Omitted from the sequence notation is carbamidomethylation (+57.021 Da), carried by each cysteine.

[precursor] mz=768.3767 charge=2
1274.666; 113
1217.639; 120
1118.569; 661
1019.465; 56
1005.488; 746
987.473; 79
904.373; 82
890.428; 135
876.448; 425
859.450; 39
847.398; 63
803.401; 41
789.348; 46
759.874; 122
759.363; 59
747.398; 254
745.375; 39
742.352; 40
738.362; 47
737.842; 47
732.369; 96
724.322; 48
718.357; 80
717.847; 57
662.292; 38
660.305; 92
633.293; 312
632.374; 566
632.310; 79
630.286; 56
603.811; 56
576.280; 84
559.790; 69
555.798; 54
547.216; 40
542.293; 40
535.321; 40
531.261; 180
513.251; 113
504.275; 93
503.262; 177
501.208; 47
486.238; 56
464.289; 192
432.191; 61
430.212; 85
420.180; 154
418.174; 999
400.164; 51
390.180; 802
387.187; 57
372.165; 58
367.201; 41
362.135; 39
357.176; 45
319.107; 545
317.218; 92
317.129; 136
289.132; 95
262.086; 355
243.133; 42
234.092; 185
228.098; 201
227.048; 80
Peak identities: 317.218: y3 +GIK | 464.289: y4 +F | 535.321: y5 +A | 632.374: y6 +P | 747.398: y7 +D | 876.448: y8 +E | 1005.488: y9 +E | 1118.569: y10 +I | 559.790: y10++ | 1217.639: y11 +V | 1274.666: y12 +G | 717.847: y13++ +C | 262.086: b2 +TC | 319.107: b3 +G | 418.174: b4 +V | 531.261: b5 +I | 660.305: b6 +E | 789.348: b7 +E | 904.373: b8 +D | 430.212: y8-NH3++ | 987.473: y9-H2O | 400.164: b4-H2O | 513.251: b5-H2O | 234.092: a2 | 390.180: a4 | 503.262: a5 | 632.310: a6 | 759.363: prec-H2O++ | 759.874: prec-NH3++ | 243.133: internal-IE | 317.129: internal-CGV
Peptide: TCGVIEEDPAFGIK, firm, 99%
Theoretical neutral mass: 1534.7337 Da; Precursor mass error: +3.3 ppm; Matched intensity: 76%; Backbone bonds with an ion: 11 of 13; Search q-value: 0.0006; Protein: Aldehyde-alcohol dehydrogenase (Cthe_0423, A3DCI2); Taxon: Acetivibrio thermocellus; Neutral mass: 1534.739 Da; Stretches of unproven order: G12-K14

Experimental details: The sample analysed here came from Acetivibrio thermocellus DSM 2360. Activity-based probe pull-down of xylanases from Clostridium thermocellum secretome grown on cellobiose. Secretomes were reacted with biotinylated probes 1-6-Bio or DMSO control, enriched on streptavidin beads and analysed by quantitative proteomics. Conditions of this sample: strain: DSM 2360; material: secretome; medium: MTC medium with cellobiose. Proteins were digested with trypsin. The measurements were made on timsTOF HT.